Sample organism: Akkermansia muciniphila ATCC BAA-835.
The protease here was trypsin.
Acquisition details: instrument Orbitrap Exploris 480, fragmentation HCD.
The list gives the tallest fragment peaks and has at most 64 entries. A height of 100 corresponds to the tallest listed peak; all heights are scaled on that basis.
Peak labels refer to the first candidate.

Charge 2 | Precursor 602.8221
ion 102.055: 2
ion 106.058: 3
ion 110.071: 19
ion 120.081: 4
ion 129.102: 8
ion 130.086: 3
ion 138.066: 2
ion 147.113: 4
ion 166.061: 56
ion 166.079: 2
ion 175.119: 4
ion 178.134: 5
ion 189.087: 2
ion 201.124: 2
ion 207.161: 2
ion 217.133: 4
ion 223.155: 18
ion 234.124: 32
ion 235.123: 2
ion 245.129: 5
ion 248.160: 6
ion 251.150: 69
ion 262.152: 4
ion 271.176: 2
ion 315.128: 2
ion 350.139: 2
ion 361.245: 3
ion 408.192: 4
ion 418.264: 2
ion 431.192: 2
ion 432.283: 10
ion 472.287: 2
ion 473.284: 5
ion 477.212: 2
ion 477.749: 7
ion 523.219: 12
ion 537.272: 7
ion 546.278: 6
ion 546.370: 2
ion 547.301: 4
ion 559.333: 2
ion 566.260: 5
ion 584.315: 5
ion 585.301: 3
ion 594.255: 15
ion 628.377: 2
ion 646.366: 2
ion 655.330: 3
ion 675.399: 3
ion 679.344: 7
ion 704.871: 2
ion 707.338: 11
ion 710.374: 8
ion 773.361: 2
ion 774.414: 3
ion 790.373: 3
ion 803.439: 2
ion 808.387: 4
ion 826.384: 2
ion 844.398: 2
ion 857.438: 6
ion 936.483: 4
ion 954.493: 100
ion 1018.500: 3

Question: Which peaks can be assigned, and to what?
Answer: {"147.11": "y_1 +K", "248.16": "y_2 +T", "361.25": "y_3 +L", "432.28": "y_4 +A", "710.37": "y_6 +YD", "857.44": "y_7 +F", "954.49": "y_8 +P", "477.75": "y_8++", "546.28": "y_9++ +H", "251.15": "b_2 +IH", "773.36": "b_6", "844.40": "b_7 +A", "129.10": "y_1-H2O", "130.09": "y_1-NH3", "936.48": "y_8-H2O", "537.27": "y_9-H2O++", "826.38": "b_7-H2O", "223.16": "a_2", "217.13": "internal PF-CO", "245.13": "internal PF", "408.19": "internal PFY", "523.22": "internal PFYD", "594.26": "internal PFYDA", "707.34": "internal PFYDAL", "110.07": "imm. H", "120.08": "imm. F"}

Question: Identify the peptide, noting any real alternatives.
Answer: IHPFYDALTK
Chance of being right: 0.99

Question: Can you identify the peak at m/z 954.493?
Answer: The signal at m/z 954.493 corresponds to y_8, namely the last 8 residues (PFYDALTK), charge 1+.

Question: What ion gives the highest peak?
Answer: Peak m/z 954.493 -> y_8: the last 8 residues (PFYDALTK), charge 1+.

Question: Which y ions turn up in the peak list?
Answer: y1, y2, y3, y4, y6, y7, y8 and y9.

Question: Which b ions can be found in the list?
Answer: b2, b6 and b7.